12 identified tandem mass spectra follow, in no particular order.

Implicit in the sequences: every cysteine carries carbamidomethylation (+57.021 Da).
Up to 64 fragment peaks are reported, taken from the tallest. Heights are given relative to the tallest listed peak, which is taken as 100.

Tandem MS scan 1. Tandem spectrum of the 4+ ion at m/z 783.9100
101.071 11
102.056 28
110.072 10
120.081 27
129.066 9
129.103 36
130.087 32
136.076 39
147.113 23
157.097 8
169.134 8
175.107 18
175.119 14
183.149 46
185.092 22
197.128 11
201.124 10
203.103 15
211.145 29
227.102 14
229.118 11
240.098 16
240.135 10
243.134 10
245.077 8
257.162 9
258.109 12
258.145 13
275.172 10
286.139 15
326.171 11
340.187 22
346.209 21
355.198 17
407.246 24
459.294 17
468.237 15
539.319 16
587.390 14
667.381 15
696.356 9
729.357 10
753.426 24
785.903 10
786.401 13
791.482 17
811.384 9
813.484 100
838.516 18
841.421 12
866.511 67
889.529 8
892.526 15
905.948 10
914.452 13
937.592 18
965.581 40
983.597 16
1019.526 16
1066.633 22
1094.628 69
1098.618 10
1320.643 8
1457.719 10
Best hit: TTTPRPVIVEPLEQLDDEDGLPEKLAQK isolated at M+1
Confidence: 0.85
Modifications: none | Calculated mass: 3130.6398 Da | Intensity explained: 83% | Protein match: Splicing factor, proline- and glutamine-rich (SFPQ, P23246) | Taxon: Homo sapiens
Ions assigned: 813.484: y7; 1094.628: b10; 866.511: b8; 183.149: int(PL-CO); 965.581: b9; 129.103: y1-H2O; 130.087: y1-NH3; 211.145: int(PL); 102.056: E immonium; 407.246: y7(2+); 753.426: b7; 147.113: y1; 185.092: b2-H2O; 340.187: int(EPL); 1066.633: a10; 346.209: y3; 838.516: a8; 175.107: a2; 355.198: int(PEK); 459.294: y4; 983.597: y9; 1019.526: y18(2+); 240.098: int(EQ-H2O); 539.319: int(PEKLA); 203.103: b2; 667.381: int(PEKLAQ); 286.139: b3-H2O; 227.102: int(EP); 587.390: y5; 786.401: y14(2+) M+1; 258.145: y2-NH3; 914.452: y16(2+); 841.421: y15-NH3(2+); 258.109: int(EQ); 101.071: Q immonium; 229.118: int(VE); 197.128: int(PV); 326.171: int(VEP); 905.948: y16-NH3(2+); 729.357: y13(2+); 243.134: int(LE); 1098.618: y10; 201.124: int(VE-CO); 785.903: y14(2+); 275.172: y2; 1457.719: y13; 696.356: int(PLEQLD); 257.162: y2-H2O; 169.134: int(PV-CO); 245.077: int(DE)

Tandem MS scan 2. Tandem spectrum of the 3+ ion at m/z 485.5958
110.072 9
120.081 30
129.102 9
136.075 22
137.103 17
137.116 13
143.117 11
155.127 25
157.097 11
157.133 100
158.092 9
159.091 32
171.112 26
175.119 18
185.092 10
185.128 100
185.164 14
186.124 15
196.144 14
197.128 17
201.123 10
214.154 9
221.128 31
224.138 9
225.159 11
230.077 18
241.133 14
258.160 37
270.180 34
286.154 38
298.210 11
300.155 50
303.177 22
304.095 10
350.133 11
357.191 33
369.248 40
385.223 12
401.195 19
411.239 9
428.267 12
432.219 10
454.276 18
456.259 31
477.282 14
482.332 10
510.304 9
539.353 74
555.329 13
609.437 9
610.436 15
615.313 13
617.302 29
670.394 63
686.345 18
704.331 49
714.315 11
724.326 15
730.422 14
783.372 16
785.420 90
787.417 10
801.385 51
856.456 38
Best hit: WVAVVVPSGQEQR
Confidence: 0.99
Modifications: none | Calculated mass: 1453.7678 Da | Intensity explained: 32%
Ions assigned: 801.385: y7; 704.331: y6; 369.248: int(VAVV); 286.154: b2; 258.160: a2; 270.180: int(VAV); 357.191: b3; 159.091: W immonium; 456.259: b4; 617.302: y5; 303.177: y2; 401.195: y7(2+); 175.119: y1; 783.372: y7-H2O; 555.329: b5; 428.267: a4; 298.210: int(VVV); 432.219: y3; 158.092: y1-NH3

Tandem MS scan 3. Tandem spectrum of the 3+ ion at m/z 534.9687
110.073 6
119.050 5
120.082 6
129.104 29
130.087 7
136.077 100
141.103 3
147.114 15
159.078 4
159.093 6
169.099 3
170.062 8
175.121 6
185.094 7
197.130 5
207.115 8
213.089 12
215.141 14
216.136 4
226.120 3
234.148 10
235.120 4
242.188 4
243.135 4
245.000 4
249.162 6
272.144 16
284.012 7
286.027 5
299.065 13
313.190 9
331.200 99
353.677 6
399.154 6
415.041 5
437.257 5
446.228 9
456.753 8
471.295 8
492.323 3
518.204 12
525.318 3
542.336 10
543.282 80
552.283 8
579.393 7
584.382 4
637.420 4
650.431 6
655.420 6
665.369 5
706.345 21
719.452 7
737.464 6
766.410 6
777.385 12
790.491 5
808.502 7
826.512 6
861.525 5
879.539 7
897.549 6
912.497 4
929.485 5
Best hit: [+43.0058]-ALKKLASAAYPDPSK
Confidence: 0.90
Modifications: carbamylation on the N-terminus | Calculated mass: 1601.8777 Da | Intensity explained: 61% | Protein match: Tyrosine--tRNA ligase, cytoplasmic (YARS1, P54577) | Taxon: Homo sapiens
Ions assigned: 136.077: Y immonium; 331.200: y3; 543.282: y5; 129.104: y1-H2O; 706.345: y6; 272.144: y5(2+); 147.114: y1; 213.089: int(PD); 777.385: y7; 234.148: y2; 313.190: y3-H2O; 446.228: y4; 185.094: int(PS); 130.087: y1-NH3; 353.677: y6(2+); 216.136: y2-H2O; 242.188: int(LK); 159.078: int(AS)

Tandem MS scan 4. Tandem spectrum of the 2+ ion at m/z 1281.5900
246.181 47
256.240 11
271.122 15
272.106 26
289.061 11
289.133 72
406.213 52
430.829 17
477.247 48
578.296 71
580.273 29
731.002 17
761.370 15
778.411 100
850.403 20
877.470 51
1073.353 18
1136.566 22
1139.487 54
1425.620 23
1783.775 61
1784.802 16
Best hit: KGGSYSQAASSDSAQGSDVSLTACKV isolated at M+1
Confidence: 0.90
Modifications: only the fixed ones | Calculated mass: 2560.1711 Da | Intensity explained: 82%
Ions assigned: 778.411: y7; 289.133: int(CK); 578.296: y5; 1783.775: b19; 1139.487: b12; 406.213: y3; 877.470: y8; 477.247: y4; 246.181: y2; 580.273: b6; 1425.620: b15; 1136.566: y11; 850.403: b9

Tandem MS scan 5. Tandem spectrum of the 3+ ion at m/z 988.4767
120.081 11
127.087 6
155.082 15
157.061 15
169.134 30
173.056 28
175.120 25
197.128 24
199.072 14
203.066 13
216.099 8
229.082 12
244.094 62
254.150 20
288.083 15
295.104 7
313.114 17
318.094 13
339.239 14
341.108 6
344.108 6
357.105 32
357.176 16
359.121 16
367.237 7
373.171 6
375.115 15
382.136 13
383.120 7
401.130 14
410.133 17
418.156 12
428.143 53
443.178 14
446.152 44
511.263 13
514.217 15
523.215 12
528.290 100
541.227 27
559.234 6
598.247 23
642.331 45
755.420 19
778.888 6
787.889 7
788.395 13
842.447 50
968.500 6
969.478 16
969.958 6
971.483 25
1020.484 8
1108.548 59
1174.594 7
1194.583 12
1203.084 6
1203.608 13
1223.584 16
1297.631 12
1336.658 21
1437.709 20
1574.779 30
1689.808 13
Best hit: SDDGALGPVLTTFDHTLDHESLNPGAQR
Confidence: 0.99
Modifications: none | Calculated mass: 2962.4057 Da | Intensity explained: 80% | Protein match: Hexokinase-3 (HK3, P52790) | Taxon: Homo sapiens
Ions assigned: 528.290: y5; 244.094: int(DGA); 1108.548: y10; 428.143: b5-H2O; 842.447: y8; 642.331: y6; 446.152: b5; 357.105: b4-H2O; 1574.779: y14; 169.134: int(PV-CO); 173.056: int(DG); 541.227: b6-H2O; 971.483: y9; 175.120: y1; 197.128: int(PV); 598.247: b7-H2O; 1336.658: y12; 1437.709: y13; 254.150: int(GPV); 755.420: y7; 357.176: int(DGAL); 359.121: int(DDGA); 1223.584: y11; 288.083: int(DDG); 375.115: b4; 155.082: int(GP); 1689.808: y15; 788.395: y14(2+) M+1; 382.136: int(DHE); 318.094: b3; 203.066: b2; 511.263: y5-NH3; 418.156: a5; 1194.583: y22-NH3(2+); 120.081: F immonium; 787.889: y14(2+); 367.237: int(LGPV); 1174.594: y21(2+); 559.234: b6; 127.087: int(GP-CO); 778.888: y14-H2O(2+); 1203.084: y22(2+)

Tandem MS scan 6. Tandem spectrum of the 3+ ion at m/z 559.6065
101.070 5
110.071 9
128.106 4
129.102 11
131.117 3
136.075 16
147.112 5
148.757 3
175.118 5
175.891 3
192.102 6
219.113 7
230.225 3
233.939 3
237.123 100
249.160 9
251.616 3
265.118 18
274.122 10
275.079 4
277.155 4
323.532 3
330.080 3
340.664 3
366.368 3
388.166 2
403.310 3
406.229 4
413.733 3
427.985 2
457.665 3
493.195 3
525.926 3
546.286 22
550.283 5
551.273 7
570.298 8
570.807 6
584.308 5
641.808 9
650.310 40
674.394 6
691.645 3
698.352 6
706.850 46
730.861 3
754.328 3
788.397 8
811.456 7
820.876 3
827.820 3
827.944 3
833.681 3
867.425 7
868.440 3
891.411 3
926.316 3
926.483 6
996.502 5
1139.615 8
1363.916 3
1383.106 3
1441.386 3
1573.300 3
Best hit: TYICNVN[+0.9840]HKPSNTK
Confidence: 0.90
Next best: TYICN[+0.9840]VNHKPSNTK, 0.05
Modifications: deamidation on N7 | Calculated mass: 1675.7988 Da | Intensity explained: 69%
Ions assigned for the leading candidate: 237.123: a2; 706.850: y12(2+); 650.310: y11(2+); 546.286: y5; 265.118: b2; 136.075: Y immonium; 129.102: y1-H2O; 274.122: int(IC); 641.808: y11-NH3(2+); 249.160: int(YI-CO); 110.071: H immonium; 788.397: y13(2+); 570.298: y10(2+); 811.456: y7; 674.394: y6; 698.352: y12-NH3(2+); 926.483: y8; 147.112: y1; 277.155: int(YI); 406.229: y7(2+); 525.926: y13(3+); 388.166: int(ICN)

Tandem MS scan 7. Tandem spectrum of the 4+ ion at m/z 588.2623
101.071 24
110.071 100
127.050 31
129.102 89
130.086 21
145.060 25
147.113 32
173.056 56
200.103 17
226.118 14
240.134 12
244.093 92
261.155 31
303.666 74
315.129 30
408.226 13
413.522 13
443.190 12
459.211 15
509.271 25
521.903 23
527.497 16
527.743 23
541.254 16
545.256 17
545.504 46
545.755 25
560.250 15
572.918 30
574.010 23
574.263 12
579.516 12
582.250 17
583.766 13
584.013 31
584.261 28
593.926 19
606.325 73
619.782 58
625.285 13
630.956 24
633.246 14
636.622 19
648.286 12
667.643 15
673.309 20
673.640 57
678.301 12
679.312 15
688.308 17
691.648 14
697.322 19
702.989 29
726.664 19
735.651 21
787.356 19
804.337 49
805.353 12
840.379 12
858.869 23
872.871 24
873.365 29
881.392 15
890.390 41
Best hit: GDAAQKTDTSHHDQDHPTFNK
Confidence: 0.99
Modifications: none | Calculated mass: 2349.0370 Da | Intensity explained: 74% | Protein match: Alpha-1-antitrypsin (SERPINA1, P01009) | Taxon: Homo sapiens
Ions assigned: 110.071: H immonium; 244.093: b3; 129.102: y1-H2O; 303.666: y5(2+); 606.325: y5; 619.782: y10(2+); 173.056: b2; 804.337: b15(2+); 890.390: y15(2+); 147.113: y1; 584.013: p-NH3(4+); 261.155: y2; 315.129: b4; 873.365: b16(2+) M+1; 702.989: y18(3+); 584.261: p-NH3(4+) M+1; 509.271: y4; 145.060: a2; 872.871: b16(2+); 101.071: Q immonium; 574.010: y20(4+); 521.903: y13(3+); 130.086: y1-NH3; 593.926: y15(3+); 787.356: b8; 726.664: y19(3+); 636.622: y16(3+); 545.256: y19(4+); 200.103: int(AQ); 582.250: b16(3+); 688.308: y11(2+); 527.497: y18(4+); 459.211: y11(3+); 679.312: y17(3+); 560.250: y14(3+); 881.392: y15-H2O(2+); 408.226: y3; 625.285: b12(2+); 413.522: y10(3+); 583.766: p-H2O(4+); 648.286: b18(3+); 443.190: b5; 574.263: y20(4+) M+1

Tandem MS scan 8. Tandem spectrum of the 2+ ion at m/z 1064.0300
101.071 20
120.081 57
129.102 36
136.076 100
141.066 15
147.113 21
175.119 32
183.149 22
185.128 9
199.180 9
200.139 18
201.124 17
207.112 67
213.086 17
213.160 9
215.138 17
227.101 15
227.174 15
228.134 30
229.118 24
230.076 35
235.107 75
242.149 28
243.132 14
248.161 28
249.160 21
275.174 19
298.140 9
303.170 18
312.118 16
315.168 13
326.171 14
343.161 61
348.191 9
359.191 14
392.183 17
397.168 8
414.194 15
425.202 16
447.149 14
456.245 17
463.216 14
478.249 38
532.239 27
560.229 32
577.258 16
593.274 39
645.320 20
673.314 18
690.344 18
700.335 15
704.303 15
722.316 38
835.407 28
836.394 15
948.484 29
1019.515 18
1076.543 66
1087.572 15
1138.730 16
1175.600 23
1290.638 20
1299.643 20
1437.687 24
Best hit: AYLDNIFDVGALLEDTETK
Confidence: 0.99
Modifications: none | Calculated mass: 2126.0419 Da | Intensity explained: 73% | Protein match: Formin-like protein 1 (FMNL1, O95466) | Taxon: Homo sapiens
Ions assigned: 136.076: Y immonium; 235.107: b2; 207.112: a2; 1076.543: y10; 343.161: int(LDN); 120.081: F immonium; 593.274: y5; 478.249: y4; 722.316: y6; 129.102: y1-H2O; 230.076: int(DN); 560.229: b5-NH3; 228.134: int(NI); 948.484: y8; 835.407: y7; 248.161: y2; 242.149: int(GAL); 229.118: int(LD); 1437.687: y13; 1175.600: y11; 147.113: y1; 1290.638: y12; 1019.515: y9; 200.139: int(NI-CO); 673.314: b6-NH3; 690.344: b6; 201.124: int(LD-CO); 392.183: int(YLD); 215.138: int(LE-CO); 456.245: int(LDNI); 577.258: b5; 227.174: int(LL); 704.303: y6-H2O; 243.132: int(LE); 463.216: b4; 359.191: y3-H2O; 185.128: int(AL); 199.180: int(LL-CO); 348.191: b3

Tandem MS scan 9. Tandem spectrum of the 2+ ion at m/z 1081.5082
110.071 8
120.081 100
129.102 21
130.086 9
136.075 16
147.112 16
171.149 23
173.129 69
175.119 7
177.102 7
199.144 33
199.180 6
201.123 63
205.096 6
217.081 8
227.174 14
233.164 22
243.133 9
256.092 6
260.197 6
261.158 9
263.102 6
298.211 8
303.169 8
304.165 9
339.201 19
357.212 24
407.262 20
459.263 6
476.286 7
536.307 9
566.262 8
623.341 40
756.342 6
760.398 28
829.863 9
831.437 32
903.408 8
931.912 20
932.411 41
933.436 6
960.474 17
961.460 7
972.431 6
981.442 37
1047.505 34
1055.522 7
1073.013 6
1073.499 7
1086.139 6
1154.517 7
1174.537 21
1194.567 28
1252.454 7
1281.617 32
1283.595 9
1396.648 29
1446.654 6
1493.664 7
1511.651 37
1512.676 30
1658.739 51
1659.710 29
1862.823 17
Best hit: SIVGFFDDSFSEAHSEFLK
Confidence: 0.99
Modifications: none | Calculated mass: 2161.0004 Da | Intensity explained: 76% | Protein match: Protein disulfide-isomerase A3 (PDIA3, P30101) | Taxon: Homo sapiens
Ions assigned: 120.081: F immonium; 173.129: a2; 201.123: b2; 1658.739: y14; 932.411: y16(2+) M+1; 623.341: y5; 981.442: y17(2+); 1511.651: y13; 1047.505: y9; 1281.617: y11; 831.437: y7; 1396.648: y12; 760.398: y6; 1194.567: y10; 357.212: b4; 233.164: int(FL-CO); 129.102: y1-H2O; 931.912: y16(2+); 407.262: y3; 339.201: b4-H2O; 960.474: y8; 1862.823: y16; 147.112: y1; 829.863: y14(2+); 130.086: y1-NH3; 536.307: y4; 304.165: int(VGF); 261.158: int(FL); 217.081: int(SE); 903.408: y15(2+); 110.071: H immonium; 177.102: int(GF-CO); 1493.664: y13-H2O; 205.096: int(GF); 260.197: y2; 972.431: y17-H2O(2+); 263.102: int(FD); 756.342: y13(2+); 1073.013: p-NH3(2+)

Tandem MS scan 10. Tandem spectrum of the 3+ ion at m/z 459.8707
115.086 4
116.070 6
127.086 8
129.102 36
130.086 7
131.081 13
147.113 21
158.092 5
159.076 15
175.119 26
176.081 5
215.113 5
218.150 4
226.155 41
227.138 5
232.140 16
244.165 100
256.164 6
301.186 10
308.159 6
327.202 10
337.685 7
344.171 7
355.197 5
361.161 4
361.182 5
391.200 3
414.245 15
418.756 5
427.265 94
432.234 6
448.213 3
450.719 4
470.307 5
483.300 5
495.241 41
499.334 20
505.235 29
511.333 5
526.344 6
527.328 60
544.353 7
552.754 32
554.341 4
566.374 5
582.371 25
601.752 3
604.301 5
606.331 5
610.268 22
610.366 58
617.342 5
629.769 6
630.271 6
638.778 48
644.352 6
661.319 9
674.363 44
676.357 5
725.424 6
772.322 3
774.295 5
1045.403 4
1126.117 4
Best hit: TGDDGRDGVGSEGR
Confidence: 0.99
Modifications: none | Calculated mass: 1376.5916 Da | Intensity explained: 29% | Protein match: Collagen alpha-3(VI) chain (COL6A3, P12111) | Taxon: Homo sapiens
Ions assigned: 638.778: y13(2+); 495.241: y10(2+); 552.754: y11(2+); 505.235: y5; 175.119: y1; 610.268: y12(2+); 232.140: y2; 159.076: b2; 131.081: a2; 661.319: y7; 630.271: y13-NH3(2+); 629.769: y13-H2O(2+); 604.301: y6; 774.295: b8; 158.092: y1-NH3; 215.113: y2-NH3; 361.182: y3; 448.213: y4; 601.752: y12-NH3(2+)

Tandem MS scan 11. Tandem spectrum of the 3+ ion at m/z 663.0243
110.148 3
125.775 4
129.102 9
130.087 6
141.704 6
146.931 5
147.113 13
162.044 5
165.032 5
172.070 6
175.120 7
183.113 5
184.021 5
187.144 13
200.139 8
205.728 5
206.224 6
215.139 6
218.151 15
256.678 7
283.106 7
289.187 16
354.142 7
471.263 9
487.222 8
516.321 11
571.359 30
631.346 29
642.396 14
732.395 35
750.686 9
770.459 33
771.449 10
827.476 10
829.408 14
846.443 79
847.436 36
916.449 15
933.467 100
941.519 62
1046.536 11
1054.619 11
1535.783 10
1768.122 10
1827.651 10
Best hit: Q[+0.9840]VKTIAQGNLSNTDVQAAK
Confidence: 0.98
Modifications: deamidation on Q1 | Calculated mass: 1986.0382 Da | Intensity explained: 73% | Protein match: Cytochrome b-c1 complex subunit 2, mitochondrial (UQCRC2, P22695) | Taxon: Homo sapiens
Ions assigned: 933.467: y9; 846.443: y8; 941.519: b9; 732.395: y7; 770.459: b7; 571.359: b5; 631.346: y6; 289.187: y3; 218.151: y2; 916.449: y9-NH3; 642.396: b6; 829.408: y8-NH3; 187.144: int(TI-CO); 147.113: y1; 516.321: y5; 1046.536: y10; 827.476: b8; 129.102: y1-H2O; 471.263: b9(2+); 215.139: int(TI); 130.087: y1-NH3

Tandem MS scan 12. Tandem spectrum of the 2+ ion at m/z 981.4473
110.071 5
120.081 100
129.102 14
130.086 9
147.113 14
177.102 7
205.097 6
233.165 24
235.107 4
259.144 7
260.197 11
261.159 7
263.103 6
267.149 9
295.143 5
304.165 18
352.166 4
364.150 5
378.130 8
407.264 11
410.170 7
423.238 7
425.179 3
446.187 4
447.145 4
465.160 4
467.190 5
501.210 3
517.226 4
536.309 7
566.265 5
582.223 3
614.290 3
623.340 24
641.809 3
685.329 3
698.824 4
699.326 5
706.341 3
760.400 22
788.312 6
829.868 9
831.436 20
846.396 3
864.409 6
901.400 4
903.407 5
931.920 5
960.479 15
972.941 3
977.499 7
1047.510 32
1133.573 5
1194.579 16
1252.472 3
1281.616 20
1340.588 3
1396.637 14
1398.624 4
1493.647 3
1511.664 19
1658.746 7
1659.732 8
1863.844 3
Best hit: VGFFDDSFSEAHSEFLK
Confidence: 0.99
Modifications: none | Calculated mass: 1960.8843 Da | Intensity explained: 85% | Protein match: Protein disulfide-isomerase A3 (PDIA3, P30101) | Taxon: Homo sapiens
Ions assigned: 120.081: F immonium; 1047.510: y9; 623.340: y5; 233.165: int(FL-CO); 760.400: y6; 1281.616: y11; 831.436: y7; 1511.664: y13; 304.165: b3; 1194.579: y10; 960.479: y8; 147.113: y1; 1396.637: y12; 129.102: a2; 260.197: y2; 407.264: y3; 829.868: y14(2+); 267.149: int(FF-CO); 130.086: y1-NH3; 378.130: int(FDD); 536.309: y4; 1658.746: y14; 410.170: int(FFD); 261.159: int(FL); 177.102: int(GF-CO); 263.103: int(FD); 205.097: int(GF); 566.265: b5; 110.071: H immonium; 295.143: int(FF); 364.150: int(FSE); 467.190: int(GFFD); 699.326: y12(2+) M+1; 903.407: y15(2+); 931.920: y16(2+); 698.824: y12(2+); 235.107: int(SF); 465.160: int(FDDS); 352.166: int(GFF); 501.210: int(HSEF); 972.941: p-NH3(2+); 1493.647: y13-H2O; 425.179: int(SEAH)

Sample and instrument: The sample was sourced from Homo sapiens. Fragmentation = HCD.